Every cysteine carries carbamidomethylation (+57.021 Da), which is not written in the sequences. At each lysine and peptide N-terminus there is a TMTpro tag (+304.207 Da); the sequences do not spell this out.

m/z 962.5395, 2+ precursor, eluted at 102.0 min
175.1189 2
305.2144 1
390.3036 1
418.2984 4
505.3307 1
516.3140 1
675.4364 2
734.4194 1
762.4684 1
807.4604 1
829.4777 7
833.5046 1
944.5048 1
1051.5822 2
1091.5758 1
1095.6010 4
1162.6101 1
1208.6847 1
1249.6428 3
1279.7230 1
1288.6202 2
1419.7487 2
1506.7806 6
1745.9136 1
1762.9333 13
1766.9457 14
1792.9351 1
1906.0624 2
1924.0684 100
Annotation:
175.1189: y1 +R
516.3140: y4 +ELV
829.4777: y7 +IAE
944.5048: y8 +D
1091.5758: y9 +F
1162.6101: y10 +A
1249.6428: y11 +S
1419.7487: y13 +GL
1506.7806: y14 +S
418.2984: b1 +L
505.3307: b2 +S
675.4364: b4 +GL
762.4684: b5 +S
833.5046: b6 +A
1095.6010: b8 +FD
1208.6847: b9 +I
1279.7230: b10 +A
390.3036: a1
1924.0684: precursor
305.2144: cleaved tag
Assignment: LSGLSAFDIAEELVR, 0.99
Theoretical neutral mass: 1923.0638 Da
Precursor mass error: +0.3 ppm
Share of listed intensity explained: 79%
Bond coverage: 11 of 14
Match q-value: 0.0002

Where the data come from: The material is from Rattus norvegicus. Sample conditions: material: hippocampus; time: aged (70 weeks old at start); tmt mix: ethanol gavage and water gavage rats; fraction: 6. Digest: trypsin. MS used: Q Exactive HF.